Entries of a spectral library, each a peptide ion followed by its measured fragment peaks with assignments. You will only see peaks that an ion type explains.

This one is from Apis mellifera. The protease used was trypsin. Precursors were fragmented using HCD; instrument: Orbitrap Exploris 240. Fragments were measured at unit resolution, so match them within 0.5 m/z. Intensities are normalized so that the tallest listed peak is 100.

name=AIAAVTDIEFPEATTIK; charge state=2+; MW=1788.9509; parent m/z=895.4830
M/Z | INTENSITY (%) | Ion
147.19 | 12 | y1
157.17 | 42 | a2
185.17 | 62 | b2
242.16 | 32 | y2-H2O
256.22 | 100 | b3
299.24 | 28 | a4
327.24 | 67 | b4
361.26 | 10 | y3
426.36 | 14 | b5
462.30 | 15 | y4
533.42 | 18 | y5
759.52 | 54 | y7
760.51 | 24 | y7+i
906.56 | 25 | y8
907.48 | 12 | y8+i
1035.58 | 12 | y9
1364.74 | 18 | y12
1365.78 | 16 | y12+i
Probability: 99%